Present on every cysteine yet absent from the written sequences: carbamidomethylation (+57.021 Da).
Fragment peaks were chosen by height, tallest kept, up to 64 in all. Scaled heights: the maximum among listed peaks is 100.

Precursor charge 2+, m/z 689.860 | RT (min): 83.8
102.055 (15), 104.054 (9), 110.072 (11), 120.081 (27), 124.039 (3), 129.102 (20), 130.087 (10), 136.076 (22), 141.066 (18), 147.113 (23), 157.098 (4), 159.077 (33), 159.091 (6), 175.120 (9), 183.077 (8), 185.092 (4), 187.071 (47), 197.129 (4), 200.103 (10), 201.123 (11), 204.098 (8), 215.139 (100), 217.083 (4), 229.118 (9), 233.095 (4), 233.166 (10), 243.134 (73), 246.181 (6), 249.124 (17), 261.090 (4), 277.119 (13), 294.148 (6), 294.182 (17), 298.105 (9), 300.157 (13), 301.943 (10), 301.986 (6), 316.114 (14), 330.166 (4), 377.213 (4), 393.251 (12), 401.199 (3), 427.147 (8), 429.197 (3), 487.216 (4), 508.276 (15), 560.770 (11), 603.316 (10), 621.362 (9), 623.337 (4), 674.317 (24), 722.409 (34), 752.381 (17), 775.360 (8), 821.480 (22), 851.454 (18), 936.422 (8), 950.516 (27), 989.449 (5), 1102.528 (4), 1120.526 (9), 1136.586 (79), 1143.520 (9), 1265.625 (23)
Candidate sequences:
- IEGEEVTLDFVK | very strong
Mods: none; Monoisotopic mass: 1377.7028 Da; Backbone bonds with an ion: 11 of 11; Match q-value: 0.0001; Precursor neutral mass: 1377.705 Da; Order not shown by the fragments: none
Annotation: 147.113: y_1 | 246.181: y_2 | 393.251: y_3 | 508.276: y_4 | 621.362: y_5 | 722.409: y_6 | 821.480: y_7 | 950.516: y_8 | 1136.586: y_10 | 1265.625: y_11 | 243.134: b_2 | 300.157: b_3 | 429.197: b_4 | 129.102: y_1-18 | 130.087: y_1-17 | 215.139: a_2 | 159.077: int. EG-28 | 187.071: int. EG | 201.123: int. VT | 229.118: int. EV | 298.105: int. EGE-18 | 316.114: int. EGE | 330.166: int. EVT | 102.055: Imm-E | 120.081: Imm-F

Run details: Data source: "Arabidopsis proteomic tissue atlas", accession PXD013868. The sample under study is from Arabidopsis thaliana. The sample: strain: Columbia-0; genotype: wild type. Digestion of the proteins employed trypsin. Mass spectrometer: Q Exactive HF. Fragmentation method: HCD.